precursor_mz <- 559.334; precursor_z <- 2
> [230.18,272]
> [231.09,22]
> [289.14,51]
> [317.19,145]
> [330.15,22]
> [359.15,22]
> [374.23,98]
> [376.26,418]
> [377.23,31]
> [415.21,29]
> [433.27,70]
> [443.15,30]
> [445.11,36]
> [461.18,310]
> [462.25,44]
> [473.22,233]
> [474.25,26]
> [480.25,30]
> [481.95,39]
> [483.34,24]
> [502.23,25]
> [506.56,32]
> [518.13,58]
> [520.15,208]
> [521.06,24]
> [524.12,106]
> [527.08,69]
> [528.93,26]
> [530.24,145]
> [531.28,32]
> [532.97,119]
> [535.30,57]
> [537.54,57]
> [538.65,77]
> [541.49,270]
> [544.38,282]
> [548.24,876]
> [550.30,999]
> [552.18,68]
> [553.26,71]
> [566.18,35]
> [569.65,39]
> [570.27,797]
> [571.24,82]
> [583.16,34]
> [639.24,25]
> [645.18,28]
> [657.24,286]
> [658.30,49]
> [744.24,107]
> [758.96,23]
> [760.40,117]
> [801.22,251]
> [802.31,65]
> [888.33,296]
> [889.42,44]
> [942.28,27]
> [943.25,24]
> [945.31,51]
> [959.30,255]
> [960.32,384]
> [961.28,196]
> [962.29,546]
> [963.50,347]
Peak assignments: 376.26 y1+, 473.22 y2+, 570.27 y3+, 657.24 y4+, 744.24 y5+, 801.22 y6+, 317.19 b1+, 374.23 b2+, 461.18 b3+, 548.24 b4+, 645.18 b5+, 359.15 y1-NH3+, 553.26 y3-NH3+, 639.24 y4-H2O+, 443.15 b3-H2O+, 530.24 b4-H2O+, 289.14 a1+, 433.27 a3+, 520.15 a4+, 550.30 parent-H2O++, 377.23 y1+ isotope, 462.25 b3+ isotope, 474.25 y2+ isotope, 531.28 b4-H2O+ isotope, 571.24 y3+ isotope, 658.30 y4+ isotope, 802.31 y6+ isotope
Leading candidate: (+229.16)-SGSSPPK(+229.16)
Confidence: confident, 99%
Modified residues: a TMT 6/10/11-plex tag on the N-terminus and a TMT 6/10/11-plex tag on K7
Molecular formula: C43[13C]8H86N10[15N]2O15
Theoretical neutral mass: 1116.6545 Da
Share of listed intensity explained: 57%
Backbone bonds with an ion: 6 of 6
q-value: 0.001
Observed mass: 1116.653 Da

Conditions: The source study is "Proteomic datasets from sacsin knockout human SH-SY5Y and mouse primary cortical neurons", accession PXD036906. The sample originates from Mus musculus. Lysates acetone precipitated, reduced, alkylated, trypsin digested, TMT labelled and mixed, high pH reversed-phase fractionated into 24 concatenated fractions; nanoLC C18 on Orbitrap Fusion Lumos in SPS-MS3 mode. Digestion enzyme: trypsin. The experiment used CID for fragmentation. Fragment masses are of low resolution, good to about 0.5 m/z.